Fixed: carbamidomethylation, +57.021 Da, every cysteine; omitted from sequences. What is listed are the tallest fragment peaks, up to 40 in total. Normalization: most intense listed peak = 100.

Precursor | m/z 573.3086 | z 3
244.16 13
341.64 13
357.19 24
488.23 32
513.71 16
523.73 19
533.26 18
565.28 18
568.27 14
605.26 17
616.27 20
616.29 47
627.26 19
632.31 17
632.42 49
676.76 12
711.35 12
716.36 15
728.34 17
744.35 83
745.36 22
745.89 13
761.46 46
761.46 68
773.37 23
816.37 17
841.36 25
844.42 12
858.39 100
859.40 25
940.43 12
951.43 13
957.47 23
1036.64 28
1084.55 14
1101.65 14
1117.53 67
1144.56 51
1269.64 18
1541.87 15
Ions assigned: 244.16 [y2]; 632.42 [y5]; 761.46 [y6]; 745.89 [y13++]; 357.19 [b3]; 488.23 [b4]; 616.29 [b6]; 744.35 [b7]; 858.39 [b8]; 957.47 [b9]; 841.36 [b8-NH3]; 940.43 [b9-NH3]
Hits:
1. RAEMAGQNVEIFKPK 0.99
Modifications: none | Chemical formula: C75H124N22O22S | Theoretical neutral mass: 1716.8981 Da | Precursor mass error: +3.4 ppm | Explained intensity: 43% | Bonds covered: 9 of 14 | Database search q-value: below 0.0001 | Source protein: Thymidine kinase (tdk, A0A3M7TC34) | Protein's organism: Chryseobacterium nematophagum | Measured neutral mass: 1716.904 Da

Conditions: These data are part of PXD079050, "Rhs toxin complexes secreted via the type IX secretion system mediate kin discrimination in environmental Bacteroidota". This one is from Chryseobacterium nematophagum. Experimental condition: material: culture supernatant (secreted proteins); time: overnight culture; extract: TCA precipitation. The digestion used trypsin. Acquisition instrument: timsTOF HT.